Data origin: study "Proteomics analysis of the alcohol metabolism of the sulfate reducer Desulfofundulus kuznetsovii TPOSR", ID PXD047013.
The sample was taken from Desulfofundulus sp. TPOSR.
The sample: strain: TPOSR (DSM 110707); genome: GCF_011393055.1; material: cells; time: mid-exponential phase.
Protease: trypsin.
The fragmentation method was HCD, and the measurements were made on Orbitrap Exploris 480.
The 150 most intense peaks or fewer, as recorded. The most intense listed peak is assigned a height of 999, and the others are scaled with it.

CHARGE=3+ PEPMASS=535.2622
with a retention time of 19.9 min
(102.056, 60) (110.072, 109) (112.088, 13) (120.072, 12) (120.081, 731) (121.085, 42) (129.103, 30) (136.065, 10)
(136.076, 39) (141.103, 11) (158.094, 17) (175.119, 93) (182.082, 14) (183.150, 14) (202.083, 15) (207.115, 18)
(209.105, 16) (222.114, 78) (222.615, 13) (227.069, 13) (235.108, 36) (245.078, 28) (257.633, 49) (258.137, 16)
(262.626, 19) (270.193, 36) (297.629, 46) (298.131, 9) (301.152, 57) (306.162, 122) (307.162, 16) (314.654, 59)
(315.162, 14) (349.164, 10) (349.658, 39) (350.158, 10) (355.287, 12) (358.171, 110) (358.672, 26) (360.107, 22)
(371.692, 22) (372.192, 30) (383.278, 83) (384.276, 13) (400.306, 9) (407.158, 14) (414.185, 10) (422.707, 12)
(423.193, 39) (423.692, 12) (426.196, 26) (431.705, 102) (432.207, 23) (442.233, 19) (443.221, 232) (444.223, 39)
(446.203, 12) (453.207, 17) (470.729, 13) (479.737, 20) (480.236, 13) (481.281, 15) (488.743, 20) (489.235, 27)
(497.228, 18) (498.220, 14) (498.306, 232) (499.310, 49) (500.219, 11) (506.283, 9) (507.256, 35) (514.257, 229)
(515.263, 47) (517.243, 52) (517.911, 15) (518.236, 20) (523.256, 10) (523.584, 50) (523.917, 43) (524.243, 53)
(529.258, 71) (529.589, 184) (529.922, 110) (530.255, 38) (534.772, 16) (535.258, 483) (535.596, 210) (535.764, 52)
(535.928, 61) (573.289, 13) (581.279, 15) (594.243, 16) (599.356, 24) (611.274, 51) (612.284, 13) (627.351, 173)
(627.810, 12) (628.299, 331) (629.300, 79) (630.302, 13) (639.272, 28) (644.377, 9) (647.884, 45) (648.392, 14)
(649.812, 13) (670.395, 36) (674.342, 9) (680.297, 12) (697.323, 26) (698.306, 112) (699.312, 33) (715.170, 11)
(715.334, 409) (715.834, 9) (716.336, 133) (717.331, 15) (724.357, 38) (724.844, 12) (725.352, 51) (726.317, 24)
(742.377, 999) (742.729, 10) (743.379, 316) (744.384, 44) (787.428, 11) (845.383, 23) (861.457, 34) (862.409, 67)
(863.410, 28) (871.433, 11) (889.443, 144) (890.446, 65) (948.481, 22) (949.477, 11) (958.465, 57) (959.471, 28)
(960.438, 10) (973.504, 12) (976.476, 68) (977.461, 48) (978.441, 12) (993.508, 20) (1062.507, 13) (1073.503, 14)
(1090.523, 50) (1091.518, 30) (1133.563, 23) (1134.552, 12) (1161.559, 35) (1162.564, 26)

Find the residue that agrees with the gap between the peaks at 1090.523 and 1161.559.
The step is 71.036; alanine (A) has residue mass 71.037 and matches it.

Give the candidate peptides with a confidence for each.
{"RLLDEDFSNAHMR": "99%"}

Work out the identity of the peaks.
Imm-E (102.06); Imm-H (110.07); Imm-R-NH3 (112.09); Imm-F (120.08); Imm-F isotope (121.09); y1-NH3+ (158.09); y1+ (175.12); SN internal (202.08); FS-CO internal (207.12); AH internal (209.11); y3++ (222.11); y3++ isotope (222.62); DE-H2O internal (227.07); FS internal (235.11); DE internal (245.08); y4++ (257.63); y4++ isotope (258.14); b2+ (270.19); y2+ (306.16); y5++ (314.65); y6-H2O++ (349.16); y6-NH3++ (349.66); y6-NH3++ isotope (350.16); a3+ (355.29); y6++ (358.17); y6++ isotope (358.67); DED internal (360.11); b6++ (371.69); b3+ (383.28); y7-NH3++ (423.19); y7-NH3++ isotope (423.69); y3-NH3+ (426.20); y7++ (431.71); y7++ isotope (432.21); y3+ (443.22); y3+ isotope (444.22); b8-H2O++ (479.74); b8-H2O++ isotope (480.24); b4-NH3+ (481.28); b8++ (488.74); y4-NH3+ (497.23); b4+ (498.31); b4+ isotope (499.31); y4+ (514.26); y4+ isotope (515.26); prec-H2O+++ (529.26); prec-NH3+++ (529.59); prec-NH3+++ isotope (529.92); prec-NH3+++ 2nd isotope (530.26); prec+++ (535.26); prec+++ isotope (535.60); prec+++ 2nd isotope (535.93); b10++ (581.28); a5+ (599.36); y5-NH3+ (611.27); b5+ (627.35); y5+ (628.30); y5+ isotope (629.30); y5+ 2nd isotope (630.30); b11++ (649.81); y6-H2O+ (697.32); y6-NH3+ (698.31); y6-NH3+ isotope (699.31); y6+ (715.33); y6+ isotope (716.34); b6-NH3+ (725.35); b6+ (742.38); b6+ isotope (743.38); b6+ 2nd isotope (744.38); y7-NH3+ (845.38); a7+ (861.46); y7+ (862.41); y7+ isotope (863.41); b7-H2O+ (871.43); b7+ (889.44); b7+ isotope (890.45); a8+ (948.48); a8+ isotope (949.48); b8-H2O+ (958.47); b8-H2O+ isotope (959.47); b8+ (976.48); b9-NH3+ (1073.50); b9+ (1090.52); b9+ isotope (1091.52); a10+ (1133.56); b10+ (1161.56); b10+ isotope (1162.56)

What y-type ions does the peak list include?
y1, y2, y3, y4, y5, y6 and y7.

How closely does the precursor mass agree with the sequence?
theoretical_mz=535.2597; error=+4.7 ppm.